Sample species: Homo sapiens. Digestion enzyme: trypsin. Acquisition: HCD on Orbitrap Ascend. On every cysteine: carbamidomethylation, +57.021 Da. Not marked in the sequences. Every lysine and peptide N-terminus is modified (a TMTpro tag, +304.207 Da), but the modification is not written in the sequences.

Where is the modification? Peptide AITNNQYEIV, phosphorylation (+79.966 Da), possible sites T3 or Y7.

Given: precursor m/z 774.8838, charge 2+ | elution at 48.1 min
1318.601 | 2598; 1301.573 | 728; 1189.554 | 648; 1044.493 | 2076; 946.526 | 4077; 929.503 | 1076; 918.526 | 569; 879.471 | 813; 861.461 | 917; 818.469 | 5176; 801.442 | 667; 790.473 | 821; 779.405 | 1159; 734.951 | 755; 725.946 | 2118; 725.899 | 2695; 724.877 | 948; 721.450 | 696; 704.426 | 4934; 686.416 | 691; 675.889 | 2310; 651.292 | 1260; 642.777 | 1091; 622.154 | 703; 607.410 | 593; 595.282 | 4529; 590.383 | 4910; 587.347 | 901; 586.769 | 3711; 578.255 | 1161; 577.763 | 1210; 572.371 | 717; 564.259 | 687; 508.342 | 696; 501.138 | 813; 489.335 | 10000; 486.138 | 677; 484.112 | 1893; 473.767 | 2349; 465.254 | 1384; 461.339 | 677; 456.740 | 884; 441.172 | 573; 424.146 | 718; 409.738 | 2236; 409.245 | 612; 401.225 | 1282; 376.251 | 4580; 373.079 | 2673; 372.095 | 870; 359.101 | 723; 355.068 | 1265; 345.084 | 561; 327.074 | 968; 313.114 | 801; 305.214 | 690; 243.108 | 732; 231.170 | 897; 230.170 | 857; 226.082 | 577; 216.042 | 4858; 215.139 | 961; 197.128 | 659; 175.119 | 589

Take b3 at 590.383, b4 at 704.426 and b5 at 818.469: this evidence fits Y7 and not T3. The residue carrying it is Y7: AITNNQY(+79.97)EIV.

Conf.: 0.99
Explained peaks: 489.335 (b2), 818.469 (b5), 704.426 (b4), 590.383 (b3), 216.042 (Imm-Y(ph)), 376.251 (b1), 946.526 (b6), 725.899 (precursor-H3PO4^2+), 373.079 (internal Y(+79.97)E), 1318.601 (b8), 355.068 (internal Y(+79.97)E-H2O), 929.503 (b6-NH3), 215.139 (internal IT), 231.170 (y2), 372.095 (internal QY(+79.97)), 790.473 (a5), 501.138 (internal QY(+79.97)E), 243.108 (internal NQ), 1301.573 (b8-NH3), 572.371 (b3-H2O), 686.416 (b4-H2O), 305.214 (intact tag), 486.138 (internal NQY(+79.97)), 461.339 (a2), 801.442 (b5-NH3), 197.128 (internal IT-H2O), 1189.554 (b7), 918.526 (a6), 345.084 (internal Y(+79.97)E-CO)